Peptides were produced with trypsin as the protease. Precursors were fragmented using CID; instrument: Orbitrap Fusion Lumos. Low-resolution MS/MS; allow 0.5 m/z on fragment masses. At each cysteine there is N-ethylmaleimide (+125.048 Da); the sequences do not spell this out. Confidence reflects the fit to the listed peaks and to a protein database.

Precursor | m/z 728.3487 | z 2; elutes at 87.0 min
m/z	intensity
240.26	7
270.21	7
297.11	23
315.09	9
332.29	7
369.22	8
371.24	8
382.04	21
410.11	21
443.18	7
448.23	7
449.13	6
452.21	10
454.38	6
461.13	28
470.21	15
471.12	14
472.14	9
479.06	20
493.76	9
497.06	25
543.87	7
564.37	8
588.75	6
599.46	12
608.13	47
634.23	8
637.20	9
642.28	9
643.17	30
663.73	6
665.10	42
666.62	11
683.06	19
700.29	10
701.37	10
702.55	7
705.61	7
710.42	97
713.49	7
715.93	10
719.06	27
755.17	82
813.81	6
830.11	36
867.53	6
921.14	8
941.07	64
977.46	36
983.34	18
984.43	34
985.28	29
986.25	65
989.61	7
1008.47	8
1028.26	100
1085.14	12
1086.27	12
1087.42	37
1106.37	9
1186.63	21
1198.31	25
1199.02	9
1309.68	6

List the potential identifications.
EQGLSWFFEQGK, probability 0.99

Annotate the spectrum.
297.11 (b3-H2O), 315.09 (b3), 369.22 (y6-H2O 2+), 410.11 (b4-H2O), 443.18 (y4-H2O), 461.13 (y4), 497.06 (b5-H2O), 608.13 (y5), 663.73 (y11 2+), 683.06 (b6-H2O), 701.37 (b6), 719.06 (precursor-H2O 2+), 755.17 (y6), 830.11 (b7-H2O), 941.07 (y7), 1028.26 (y8), 1106.37 (b9-H2O), 1198.31 (y10)